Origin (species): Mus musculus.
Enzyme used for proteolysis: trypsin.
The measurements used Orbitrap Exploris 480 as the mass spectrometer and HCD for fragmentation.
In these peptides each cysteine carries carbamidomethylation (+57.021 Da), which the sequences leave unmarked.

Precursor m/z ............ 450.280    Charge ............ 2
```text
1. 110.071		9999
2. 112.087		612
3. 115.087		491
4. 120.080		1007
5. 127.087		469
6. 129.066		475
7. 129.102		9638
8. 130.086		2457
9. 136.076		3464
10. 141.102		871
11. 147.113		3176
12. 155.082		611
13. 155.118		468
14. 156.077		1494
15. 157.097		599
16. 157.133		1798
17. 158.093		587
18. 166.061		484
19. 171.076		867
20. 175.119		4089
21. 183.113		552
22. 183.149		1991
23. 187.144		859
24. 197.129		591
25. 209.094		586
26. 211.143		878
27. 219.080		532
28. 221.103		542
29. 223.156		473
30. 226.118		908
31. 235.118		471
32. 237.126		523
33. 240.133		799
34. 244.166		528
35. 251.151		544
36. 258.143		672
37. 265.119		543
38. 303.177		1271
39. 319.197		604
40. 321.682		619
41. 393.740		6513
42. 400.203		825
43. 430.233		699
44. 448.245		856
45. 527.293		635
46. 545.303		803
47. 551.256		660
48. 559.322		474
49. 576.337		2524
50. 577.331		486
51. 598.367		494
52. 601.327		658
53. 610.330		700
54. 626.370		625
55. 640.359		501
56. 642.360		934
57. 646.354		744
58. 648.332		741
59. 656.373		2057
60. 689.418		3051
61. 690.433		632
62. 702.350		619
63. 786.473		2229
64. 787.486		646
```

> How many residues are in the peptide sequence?
Length: 8 residues.

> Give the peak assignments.
129.102 y1-H2O
130.086 y1-NH3
147.113 y1
183.149 a2
211.143 b2
319.197 y3
393.740 y7^2
430.233 y4-H2O
448.245 y4
576.337 y5
689.418 y6
786.473 y7

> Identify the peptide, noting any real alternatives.
LPLKETAK 99%

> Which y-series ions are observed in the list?
y1, y3, y4, y5, y6 and y7.

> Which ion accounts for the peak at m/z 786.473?
The m/z 786.473 peak is y7, meaning the last 7 residues (PLKETAK), charge 1+.